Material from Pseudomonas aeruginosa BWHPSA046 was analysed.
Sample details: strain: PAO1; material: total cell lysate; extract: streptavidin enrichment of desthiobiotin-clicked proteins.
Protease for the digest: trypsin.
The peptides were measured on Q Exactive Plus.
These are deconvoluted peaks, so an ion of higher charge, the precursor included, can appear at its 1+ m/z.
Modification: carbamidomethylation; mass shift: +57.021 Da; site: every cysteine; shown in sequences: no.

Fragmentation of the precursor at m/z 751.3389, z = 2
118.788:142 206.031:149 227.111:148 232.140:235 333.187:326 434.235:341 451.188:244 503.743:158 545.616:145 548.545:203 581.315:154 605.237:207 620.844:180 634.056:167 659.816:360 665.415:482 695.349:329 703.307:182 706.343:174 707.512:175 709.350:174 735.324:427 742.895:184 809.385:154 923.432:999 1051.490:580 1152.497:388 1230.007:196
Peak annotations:
m/z 232.14: y2 +GR
m/z 333.19: y3 +T
m/z 434.24: y4 +T
m/z 695.35: y6 +NF
m/z 809.39: y7 +N
m/z 923.43: y8 +N
m/z 1051.49: y9 +Q
m/z 451.19: b4
ID: TTM[Oxidation]TQNNNFTTGR
Confidence: 0.99
Competing matches: -
Modified residues: oxidation on M3
Molecular formula: C59H96N20O24S
Precursor mass error: +0.4 ppm
Intensity explained: 42%
Cleavages seen: 7 of 12
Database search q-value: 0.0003
Taxon: Pseudomonas aeruginosa
Neutral mass: 1500.663 Da
Residues whose order the peaks leave open: T1-T4, N8-F9, G12-R13